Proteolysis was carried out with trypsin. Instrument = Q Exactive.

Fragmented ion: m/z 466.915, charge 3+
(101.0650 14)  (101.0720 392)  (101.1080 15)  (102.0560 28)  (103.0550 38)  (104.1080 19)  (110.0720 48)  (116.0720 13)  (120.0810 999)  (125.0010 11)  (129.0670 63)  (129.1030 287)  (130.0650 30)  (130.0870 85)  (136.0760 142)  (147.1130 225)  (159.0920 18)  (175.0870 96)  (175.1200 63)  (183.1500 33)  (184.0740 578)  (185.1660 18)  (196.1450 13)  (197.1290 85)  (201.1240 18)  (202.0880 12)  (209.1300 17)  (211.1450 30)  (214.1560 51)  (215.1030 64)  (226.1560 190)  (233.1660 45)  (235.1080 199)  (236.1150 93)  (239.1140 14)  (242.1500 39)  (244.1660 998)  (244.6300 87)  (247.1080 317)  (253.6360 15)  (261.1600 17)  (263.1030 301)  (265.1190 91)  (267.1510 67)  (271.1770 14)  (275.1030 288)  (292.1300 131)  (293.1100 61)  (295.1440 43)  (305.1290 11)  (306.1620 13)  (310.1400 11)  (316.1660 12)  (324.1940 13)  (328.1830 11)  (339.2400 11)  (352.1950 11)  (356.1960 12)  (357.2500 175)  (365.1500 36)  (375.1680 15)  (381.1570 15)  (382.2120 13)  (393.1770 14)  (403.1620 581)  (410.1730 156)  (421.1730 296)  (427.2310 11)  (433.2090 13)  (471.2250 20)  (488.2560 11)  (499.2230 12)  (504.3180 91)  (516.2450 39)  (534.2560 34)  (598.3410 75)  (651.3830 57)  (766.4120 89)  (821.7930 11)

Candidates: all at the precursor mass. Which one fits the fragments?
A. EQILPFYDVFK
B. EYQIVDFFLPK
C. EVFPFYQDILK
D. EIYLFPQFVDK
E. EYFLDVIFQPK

The peptide is EYQIVDFFLPK (B).

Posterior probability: 0.99
Fragment ions: y(1) +K = 147.1130 | y(2) +P = 244.1660 | y(3) +L = 357.2500 | y(4) +F = 504.3180 | y(5) +F = 651.3830 | y(6) +D = 766.4120 | b(2) +EY = 293.1100 | b(3) +Q = 421.1730 | b(4) +I = 534.2560 | y(1)-18 = 129.1030 | y(1)-17 = 130.0870 | y(2)-18 = 226.1560 | y(3)-18 = 339.2400 | b(2)-18 = 275.1030 | b(3)-18 = 403.1620 | b(4)-18 = 516.2450 | a(1) = 102.0560 | a(2) = 265.1190 | a(3) = 393.1770 | LP-28 internal = 183.1500 | LP internal = 211.1450 | QI-28 internal = 214.1560 | VD internal = 215.1030 | FL-28 internal = 233.1660 | DF-28 internal = 235.1080 | QI internal = 242.1500 | FL internal = 261.1600 | DF internal = 263.1030 | FF-28 internal = 267.1510 | YQ internal = 292.1300 | FF internal = 295.1440 | DFF internal = 410.1730 | immonium Q = 101.0720 | immonium K = 101.1080 | immonium F = 120.0810 | immonium Y = 136.0760